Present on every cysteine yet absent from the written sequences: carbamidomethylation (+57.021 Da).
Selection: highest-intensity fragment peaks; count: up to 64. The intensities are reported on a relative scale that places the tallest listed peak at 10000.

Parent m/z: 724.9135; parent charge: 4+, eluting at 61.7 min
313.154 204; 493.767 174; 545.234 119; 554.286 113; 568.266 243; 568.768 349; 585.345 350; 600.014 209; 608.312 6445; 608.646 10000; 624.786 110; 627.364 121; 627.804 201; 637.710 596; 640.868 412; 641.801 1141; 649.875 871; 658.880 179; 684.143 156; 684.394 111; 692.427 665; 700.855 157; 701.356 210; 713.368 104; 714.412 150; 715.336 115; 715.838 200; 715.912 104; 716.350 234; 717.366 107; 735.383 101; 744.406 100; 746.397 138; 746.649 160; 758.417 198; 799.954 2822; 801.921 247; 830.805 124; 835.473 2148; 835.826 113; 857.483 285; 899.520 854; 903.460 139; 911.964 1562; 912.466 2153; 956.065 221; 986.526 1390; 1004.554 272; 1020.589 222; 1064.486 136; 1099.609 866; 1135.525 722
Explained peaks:
  799.954 y14²⁺
  835.473 y15²⁺
  899.520 y16²⁺
  600.014 y16³⁺
  956.065 y17²⁺
  637.710 y17³⁺
  1020.589 y18²⁺
  758.417 b7
  857.483 b8
  986.526 b9
  493.767 b9²⁺
  1099.609 b10
  649.875 b12²⁺
  640.868 b12-H2O²⁺
Ranking:
1) TNVRSSLVEIKAPGIIARQSVREPLY (prob. 90%)
Mods: none
Molecular formula: C128H218N38O38
Theoretical neutral mass: 2895.6294 Da
Precursor error: -1.6 ppm
Bond coverage: 6 of 25
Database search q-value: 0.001
Source protein: ATP synthase subunit alpha (atpA, Q96550)
Protein positions: 185-210
Taxon: Chlamydomonas reinhardtii

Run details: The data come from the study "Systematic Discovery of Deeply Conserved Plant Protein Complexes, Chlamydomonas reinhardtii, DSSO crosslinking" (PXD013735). Source organism: Chlamydomonas reinhardtii. The protease used was chymotrypsin. MS/MS on Orbitrap Fusion Lumos, fragmentation by CID.